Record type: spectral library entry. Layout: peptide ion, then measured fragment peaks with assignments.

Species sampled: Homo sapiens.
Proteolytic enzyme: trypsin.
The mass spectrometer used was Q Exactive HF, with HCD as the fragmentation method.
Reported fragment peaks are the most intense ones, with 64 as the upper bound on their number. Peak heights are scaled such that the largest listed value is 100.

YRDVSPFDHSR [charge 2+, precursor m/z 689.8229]
110.072(7%) [imm. H]
112.087(9%) [imm. R-NH3]
126.092(5%)
136.076(11%) [imm. Y]
140.107(26%)
172.449(9%)
172.469(6%)
172.575(6%)
175.119(41%) [y(1)]
246.156(12%)
255.145(10%)
280.130(6%)
298.141(18%)
303.145(21%) [b(2)-NH3]
312.166(8%)
316.152(7%)
320.171(12%) [b(2)]
338.182(8%)
369.178(19%)
370.256(7%)
381.225(12%)
385.255(13%)
387.187(10%)
398.253(18%)
399.210(100%) [y(3)]
418.173(9%) [b(3)-NH3]
435.200(11%) [b(3)]
452.214(7%)
470.225(49%)
488.234(14%)
516.802(54%)
559.256(9%) [b(9)^2]
601.267(7%)
606.301(58%)
610.830(8%)
621.299(6%) [b(5)]
625.332(20%)
641.348(18%)
658.842(7%)
659.816(8%)
660.316(9%)
668.839(10%)
669.327(6%)
672.307(14%)
674.826(5%)
680.372(8%)
680.825(39%) [p-H2O^2]
681.325(78%)
758.357(15%) [y(6)]
773.395(57%)
845.389(11%) [y(7)]
944.462(11%) [y(8)]
945.451(6%)
980.449(80%) [b(8)]
981.448(83%) [b(8) isotope]
1032.592(9%)
1033.606(15%)
1050.495(8%)
1059.494(17%) [y(9)]
1060.484(8%)
1107.524(9%)
1177.540(7%)
1204.563(7%)
1222.576(7%)
Assignment confidence: 0.90

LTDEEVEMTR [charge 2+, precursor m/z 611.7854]
86.097(77%) [imm. L/I]
102.056(2%) [imm. E]
112.044(3%)
125.108(7%)
130.098(2%)
140.107(10%)
142.123(19%)
152.108(9%)
158.093(2%) [y(1)-NH3]
169.134(12%)
175.120(12%) [y(1)]
187.145(49%) [a(2)]
189.087(3%) [TD-CO internal]
197.129(11%) [b(2)-H2O]
199.071(2%) [TD-H2O internal]
215.140(30%) [b(2)]
217.083(14%) [TD internal]
217.288(2%)
229.118(3%) [EV internal]
245.077(10%) [DE internal]
259.093(3%) [EE internal]
259.140(3%) [y(2)-NH3]
276.167(8%) [y(2)]
303.257(3%)
312.156(10%) [b(3)-H2O]
330.165(6%) [b(3)]
340.152(2%)
346.125(5%) [TDE internal]
355.069(3%)
356.111(3%) [DEE-H2O internal]
374.120(8%) [DEE internal]
374.229(2%)
390.184(2%) [y(3)-NH3]
407.208(16%) [y(3)]
422.758(3%)
431.215(3%) [a(4)]
441.198(2%) [b(4)-H2O]
457.156(2%)
459.210(3%) [b(4)]
475.169(5%) [TDEE internal]
518.243(3%) [y(4)-H2O]
536.251(33%) [y(4)]
546.239(2%) [y(9)-H2O^2]
556.224(2%)
567.295(3%)
570.240(2%) [b(5)-H2O]
588.253(3%) [b(5)]
601.825(2%)
635.320(44%) [y(5)]
732.384(2%)
746.348(5%) [y(6)-H2O]
747.461(7%)
764.363(36%) [y(6)]
875.399(7%) [y(7)-H2O]
876.391(3%)
893.405(34%) [y(7)]
990.416(4%) [y(8)-H2O]
1008.432(100%) [y(8)]
1091.470(5%) [y(9)-H2O]
1092.456(3%) [y(9)-NH3]
1109.482(37%) [y(9)]
1119.465(9%)
1120.450(2%)
1175.603(4%)
Assignment confidence: 0.99

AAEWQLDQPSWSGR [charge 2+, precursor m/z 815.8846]
115.087(9%) [a(2)]
129.103(7%)
140.107(100%)
143.082(16%) [b(2)]
157.134(37%)
159.092(33%) [imm. W]
171.149(12%)
175.120(26%) [y(1)]
185.129(39%)
232.142(9%) [y(2)]
242.152(7%)
270.219(14%)
272.124(22%) [b(3)]
284.199(9%)
298.120(11%)
298.213(46%)
303.229(9%)
315.145(19%)
319.172(13%) [y(3)]
328.188(21%)
357.178(8%) [QLD internal]
361.222(8%)
383.266(27%)
413.242(7%)
426.275(6%)
441.272(7%)
458.207(9%) [b(4)]
460.291(7%)
512.309(16%)
586.268(7%) [b(5)]
689.337(68%) [y(6)]
702.426(6%)
779.441(14%)
781.359(7%)
800.377(11%) [y(7)-NH3]
878.405(96%)
888.488(6%)
889.488(11%)
932.424(46%) [y(8)]
942.464(11%)
955.592(8%)
956.590(11%)
1002.525(7%)
1003.529(20%)
1006.464(17%)
1039.602(14%)
1045.507(54%) [y(9)]
1055.564(10%)
1115.568(9%)
1119.559(7%)
1131.586(9%)
1132.574(27%)
1133.575(35%)
1156.556(15%)
1170.571(17%)
1173.569(29%) [y(10)]
1234.581(23%)
1245.662(27%)
1246.653(49%)
1330.702(8%)
1331.703(10%)
1333.657(7%)
1359.647(9%) [y(11)]
1430.776(14%)
Assignment confidence: 0.99

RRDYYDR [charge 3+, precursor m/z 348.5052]
84.081(12%)
86.097(8%)
110.072(26%)
112.087(23%) [imm. R-NH3]
114.092(5%)
115.087(8%)
116.071(9%)
127.087(9%)
129.103(10%)
136.076(100%) [imm. Y]
140.107(9%)
147.113(16%)
157.109(16%) [b(2)^2]
158.093(8%) [y(1)-NH3]
166.114(6%)
175.090(8%)
175.119(89%) [y(1)]
178.630(52%)
182.129(10%)
185.099(5%)
189.088(6%)
214.622(84%) [b(3)^2]
217.082(13%)
223.155(7%)
251.103(7%)
251.150(5%)
252.632(5%)
254.162(9%)
272.172(9%)
273.120(7%) [y(2)-NH3]
290.146(37%) [y(2)]
296.154(8%) [b(4)^2]
303.246(6%)
306.159(4%)
328.823(14%)
334.499(5%)
335.194(6%)
342.501(5%) [p-H2O^3]
342.831(13%) [p-NH3^3]
343.157(7%)
363.688(11%)
369.187(9%)
377.686(6%) [b(5)^2]
399.207(7%)
411.210(33%) [b(3)-NH3]
416.724(16%)
434.215(18%)
435.199(35%) [b(6)^2]
436.195(5%)
443.712(7%)
444.205(41%) [y(6)^2]
445.241(9%)
446.273(11%)
453.210(40%) [y(3)]
492.242(8%)
492.731(17%)
498.279(9%)
513.740(22%)
532.244(7%)
559.358(13%)
574.273(16%) [b(4)-NH3]
616.273(33%) [y(4)]
672.424(11%)
731.296(5%) [y(5)]
Assignment confidence: 0.99